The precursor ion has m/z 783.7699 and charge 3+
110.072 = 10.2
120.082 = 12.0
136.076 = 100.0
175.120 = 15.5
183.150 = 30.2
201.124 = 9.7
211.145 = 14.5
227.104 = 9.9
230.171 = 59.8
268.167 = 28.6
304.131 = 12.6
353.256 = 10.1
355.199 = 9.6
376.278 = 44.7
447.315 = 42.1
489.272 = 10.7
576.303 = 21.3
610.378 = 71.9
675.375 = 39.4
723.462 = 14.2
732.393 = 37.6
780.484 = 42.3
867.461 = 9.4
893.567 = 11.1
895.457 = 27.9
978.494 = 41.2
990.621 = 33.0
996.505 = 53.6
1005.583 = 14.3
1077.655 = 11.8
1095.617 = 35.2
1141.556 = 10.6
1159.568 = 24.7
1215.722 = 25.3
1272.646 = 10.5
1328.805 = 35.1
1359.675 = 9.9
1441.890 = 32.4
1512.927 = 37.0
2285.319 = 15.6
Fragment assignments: {"136.08": "immonium Y", "183.15": "internal PL-CO", "201.12": "internal IS", "211.15": "internal PL", "230.17": "intact tag", "268.17": "internal PLG", "355.20": "internal SPLG", "376.28": "y1", "447.32": "y2", "489.27": "b2", "576.30": "b3", "610.38": "y3", "675.38": "b4", "723.46": "y4", "732.39": "b5", "780.48": "y5", "867.46": "a6", "893.57": "y6", "895.46": "b6", "978.49": "b7-H2O", "990.62": "y7", "996.51": "b7", "1077.66": "y8", "1141.56": "b8-H2O", "1159.57": "b8", "1272.65": "b9", "1359.68": "b10"}
Candidate sequences:
* (tmt)-MQSVGYTYISPLGIYAK(tmt), probability 99%
Molecular formula: C104[13C]8H175N21[15N]2O29S
Cleavages seen: 15 of 16
Residues the ladder does not order: M1-Q2

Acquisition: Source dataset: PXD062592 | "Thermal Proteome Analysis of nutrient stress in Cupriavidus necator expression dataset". The specimen is from Cupriavidus necator H16. Conditions of this sample: strain: H16; material: cells. For digestion, trypsin was used. MS used: Q Exactive. The peak lists were processed by MaxQuant, which moves fragments of known charge to their 1+ m/z.